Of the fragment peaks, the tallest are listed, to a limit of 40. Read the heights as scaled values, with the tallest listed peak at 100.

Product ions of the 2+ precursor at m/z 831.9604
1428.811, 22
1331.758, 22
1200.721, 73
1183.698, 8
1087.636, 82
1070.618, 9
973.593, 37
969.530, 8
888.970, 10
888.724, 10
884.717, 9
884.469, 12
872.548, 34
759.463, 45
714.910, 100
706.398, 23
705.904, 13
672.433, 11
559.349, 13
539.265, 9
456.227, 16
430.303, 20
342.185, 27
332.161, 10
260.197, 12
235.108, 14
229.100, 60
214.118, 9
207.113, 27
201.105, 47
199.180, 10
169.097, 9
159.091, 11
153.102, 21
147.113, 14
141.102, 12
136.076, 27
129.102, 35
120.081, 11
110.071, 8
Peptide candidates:
- YAPMLNTLSLEGLLK, 99%
Mods: none; Chemical formula: C76H127N17O22S; Theoretical neutral mass: 1661.9062 Da; Precursor error: +0.0 ppm; Bonds covered: 12 of 14
Marked peaks: y13²⁺ = 714.910 | y10 = 1087.636 | y11 = 1200.721 | internal PM = 229.100 | internal PM-CO = 201.105 | y7 = 759.463 | y9 = 973.593 | y1-H2O = 129.102 | y8 = 872.548 | immonium Y = 136.076 | internal PML = 342.185 | a2 = 207.113 | y13-NH3²⁺ = 706.398 | y13 = 1428.811 | y12 = 1331.758 | y4 = 430.303 | internal PMLN = 456.227 | y1 = 147.113 | b2 = 235.108 | y13-H2O²⁺ = 705.904 | y5 = 559.349 | internal AP-CO = 141.102 | y2 = 260.197 | y6 = 672.433 | b3 = 332.161 | internal AP = 169.097 | y10-NH3 = 1070.618 | y11-NH3 = 1183.698

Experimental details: Sample source (organism): Akkermansia muciniphila ATCC BAA-835. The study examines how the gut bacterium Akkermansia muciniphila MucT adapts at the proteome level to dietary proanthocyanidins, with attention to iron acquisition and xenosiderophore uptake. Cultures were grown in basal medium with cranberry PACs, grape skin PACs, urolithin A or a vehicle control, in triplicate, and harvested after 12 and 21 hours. Conditions of this sample: strain: MucT (ATCC BAA-835); material: cells; medium: basal medium; treatment: vehicle control; time: 21 h. The enzyme used for digestion was trypsin. Acquisition: HCD on Orbitrap Exploris 480.